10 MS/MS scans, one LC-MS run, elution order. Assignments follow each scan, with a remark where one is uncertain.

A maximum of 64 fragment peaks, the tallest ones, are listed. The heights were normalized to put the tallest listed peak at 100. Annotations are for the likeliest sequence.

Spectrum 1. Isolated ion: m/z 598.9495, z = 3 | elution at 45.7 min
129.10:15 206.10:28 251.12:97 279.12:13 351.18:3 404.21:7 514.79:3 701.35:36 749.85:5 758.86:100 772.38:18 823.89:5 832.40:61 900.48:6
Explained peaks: y15++ = 758.86, a2 = 251.12, y16++ = 832.40, y7 = 701.35, y8 = 772.38, y1-H2O = 129.10, b2 = 279.12, y4 = 404.21, y9 = 900.48, y15-H2O++ = 749.85, y16-NH3++ = 823.89, y7++ = 351.18, y10++ = 514.79
Candidates:
1) MFGSNDDKKAPAEAGEK (confidence 0.90)
Observed mass: 1793.827 Da
Residues whose order the peaks leave open: G3-D7, P11-E13, A14-K17

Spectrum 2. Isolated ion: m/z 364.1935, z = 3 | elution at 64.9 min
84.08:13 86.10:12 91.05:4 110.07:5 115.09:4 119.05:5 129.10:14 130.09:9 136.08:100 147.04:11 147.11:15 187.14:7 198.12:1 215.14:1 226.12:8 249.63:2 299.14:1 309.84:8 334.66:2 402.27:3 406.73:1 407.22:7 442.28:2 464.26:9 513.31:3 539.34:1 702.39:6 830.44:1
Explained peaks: immonium Y = 136.08, y1 = 147.11, y1-H2O = 129.10, immonium K-NH3 = 84.08, immonium L/I = 86.10, y1-NH3 = 130.09, y8++ = 464.26, int(PQ) = 226.12, y8+++ = 309.84, y7-NH3++ = 407.22, y6 = 702.39, immonium H = 110.07, y4 = 402.27, y7 = 830.44, int(PQ-CO) = 198.12, y5 = 539.34
Candidates:
1) YPQYHAALK (confidence 0.99)
Observed mass: 1089.559 Da
Residues whose order the peaks leave open: A6-L8

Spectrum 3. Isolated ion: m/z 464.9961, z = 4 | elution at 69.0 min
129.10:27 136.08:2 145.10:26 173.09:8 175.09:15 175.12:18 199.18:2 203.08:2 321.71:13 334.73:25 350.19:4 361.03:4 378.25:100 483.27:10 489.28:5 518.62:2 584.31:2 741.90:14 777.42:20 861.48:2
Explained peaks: a2 = 145.10, y15++ = 777.42, y1 = 175.12, y14++ = 741.90, b2 = 173.09, y4 = 489.28, y15+++ = 518.62, y8 = 861.48
Candidates:
1) TAMAGEGHIKTGTLNTVR (confidence 0.90)
Observed mass: 1855.955 Da
Residues whose order the peaks leave open: T1-A2, G5-K10, T11-L14, N15-V17

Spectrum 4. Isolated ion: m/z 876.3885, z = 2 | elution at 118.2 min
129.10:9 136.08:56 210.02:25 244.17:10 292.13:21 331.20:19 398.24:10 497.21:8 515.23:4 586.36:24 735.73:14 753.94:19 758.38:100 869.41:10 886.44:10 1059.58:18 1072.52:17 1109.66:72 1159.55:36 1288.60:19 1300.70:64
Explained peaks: y7 = 758.38, immonium Y = 136.08, y10 = 1159.55, int(YQ) = 292.13, y3 = 331.20, y11 = 1288.60, y9 = 1072.52, y8 = 886.44, y2 = 244.17, y8-NH3 = 869.41, y1-H2O = 129.10
Candidates:
1) GDYQESWQPQAMSPK (confidence 0.99)
Observed mass: 1750.762 Da
Residues whose order the peaks leave open: G1-Q4, P9-M12, P14-K15

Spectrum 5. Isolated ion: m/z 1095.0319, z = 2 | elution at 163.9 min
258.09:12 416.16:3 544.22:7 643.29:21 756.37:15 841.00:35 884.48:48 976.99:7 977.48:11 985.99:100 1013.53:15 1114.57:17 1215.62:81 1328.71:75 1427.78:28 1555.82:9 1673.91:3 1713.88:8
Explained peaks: y18++ = 985.99, y11 = 1215.62, y12 = 1328.71, y8 = 884.48, y13 = 1427.78, int(PC(+57.02)GTQV) = 643.29, y10 = 1114.57, y9 = 1013.53, int(PC(+57.02)) = 258.09, y18-NH3++ = 977.48, y14 = 1555.82, y16 = 1713.88, int(PC(+57.02)GTQ) = 544.22, y18-H2O++ = 976.99
Candidates:
1) SMPC(+57.02)GTQVITTEPLGEELAR (confidence 0.90)
Observed mass: 2188.049 Da
Residues whose order the peaks leave open: S1-M2, P3-C4, G5-T6, P13-R20

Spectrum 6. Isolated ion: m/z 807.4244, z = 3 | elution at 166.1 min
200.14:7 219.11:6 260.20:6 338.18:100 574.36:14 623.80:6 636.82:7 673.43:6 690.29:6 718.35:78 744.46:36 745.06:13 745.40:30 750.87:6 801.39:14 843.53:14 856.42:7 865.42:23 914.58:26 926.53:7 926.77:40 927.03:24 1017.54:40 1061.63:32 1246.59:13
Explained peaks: y20++ = 1017.54, y8 = 744.46, y11 = 1061.63, y10 = 914.58, b17-NH3++ = 865.42, y9 = 843.53, y6 = 574.36, y2 = 260.20, y7 = 673.43
Candidates:
1) ADAKGNVDLAC(+57.02)DKFAVAVGSGILK with an M+1 precursor (confidence 0.60)
2) ADAKGDVDLAC(+57.02)DKFAVAVGSGILK (confidence 0.25)
Observed mass: 2419.251 Da (M+1 peak)

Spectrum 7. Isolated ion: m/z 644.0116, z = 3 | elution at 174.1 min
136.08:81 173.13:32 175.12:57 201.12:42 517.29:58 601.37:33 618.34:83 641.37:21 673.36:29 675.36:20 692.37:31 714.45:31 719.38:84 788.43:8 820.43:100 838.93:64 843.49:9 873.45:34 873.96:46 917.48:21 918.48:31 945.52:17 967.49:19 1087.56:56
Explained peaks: y7 = 820.43, y6 = 719.38, y5 = 618.34, y4 = 517.29, y1 = 175.12, b2 = 201.12, a2 = 173.13, b7 = 692.37, y8 = 967.49, b10-H2O = 945.52
Candidates:
1) LSHPGTVLGTFTTTGWVR (confidence 0.90)
Observed mass: 1929.013 Da
Residues whose order the peaks leave open: L1-S2, H3-V7, L8-T10, G15-V17

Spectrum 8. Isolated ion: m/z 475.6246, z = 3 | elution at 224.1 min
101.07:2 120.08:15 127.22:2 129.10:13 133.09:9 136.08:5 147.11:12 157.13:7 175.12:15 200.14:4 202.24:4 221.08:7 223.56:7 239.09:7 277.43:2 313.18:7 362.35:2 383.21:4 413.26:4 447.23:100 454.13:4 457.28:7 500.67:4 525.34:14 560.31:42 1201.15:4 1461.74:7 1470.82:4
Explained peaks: y4 = 447.23, y5 = 560.31, y1 = 175.12, b5 = 525.34, a2 = 157.13, b3 = 313.18, immonium Q = 101.07
Candidates:
1) LAQVLINLLSNAR (confidence 0.90)
Observed mass: 1423.852 Da
Residues whose order the peaks leave open: L1-Q3, V4-L5, I6-L8, S10-A12

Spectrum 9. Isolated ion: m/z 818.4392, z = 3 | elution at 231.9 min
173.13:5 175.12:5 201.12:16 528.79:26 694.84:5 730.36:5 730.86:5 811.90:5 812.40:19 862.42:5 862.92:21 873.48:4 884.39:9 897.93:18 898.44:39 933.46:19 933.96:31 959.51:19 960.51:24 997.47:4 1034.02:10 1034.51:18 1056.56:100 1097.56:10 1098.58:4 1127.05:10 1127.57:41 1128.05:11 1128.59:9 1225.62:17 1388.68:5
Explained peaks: y10 = 1056.56, y10++ = 528.79, y9 = 959.51, b2 = 201.12, y1 = 175.12, a2 = 173.13
Candidates:
1) SILELGGNNAMILAPSADLDLAVR (confidence 0.60)
Observed mass: 2452.296 Da

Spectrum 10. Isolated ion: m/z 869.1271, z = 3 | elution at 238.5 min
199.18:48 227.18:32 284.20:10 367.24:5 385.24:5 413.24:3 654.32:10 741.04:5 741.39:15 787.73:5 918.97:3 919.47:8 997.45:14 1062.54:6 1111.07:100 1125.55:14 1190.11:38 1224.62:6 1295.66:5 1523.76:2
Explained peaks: y21++ = 1111.07, a2 = 199.18, y23++ = 1190.11, b2 = 227.18, y9 = 997.45, y10 = 1125.55, y6 = 654.32, b3 = 284.20, y20++ = 1062.54, y11 = 1224.62, b4-H2O = 367.24, y12 = 1295.66, b4 = 385.24, y17++ = 918.97, y14 = 1523.76
Candidates:
1) LLGTPSSLALEDLAVKLDDSTFSGR (confidence 0.90)
Observed mass: 2604.359 Da
Residues whose order the peaks leave open: S6-L8, A9-E11, D12-L13, L17-D19, S20-R25

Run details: Species of origin: Pseudomonas putida KT2440. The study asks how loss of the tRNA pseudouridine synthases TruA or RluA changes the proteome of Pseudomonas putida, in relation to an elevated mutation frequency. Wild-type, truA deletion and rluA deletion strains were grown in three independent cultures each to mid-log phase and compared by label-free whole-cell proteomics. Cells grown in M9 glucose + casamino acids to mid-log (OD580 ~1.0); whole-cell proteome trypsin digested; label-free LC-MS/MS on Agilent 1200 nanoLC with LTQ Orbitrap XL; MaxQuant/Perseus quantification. Sample conditions: strain: PaW85 (KT2440 isogenic); material: whole cells; genotype: truA deletion; medium: M9 glucose + casamino acids; time: mid-log phase. Cleavage enzyme: trypsin. Run on LTQ Orbitrap XL.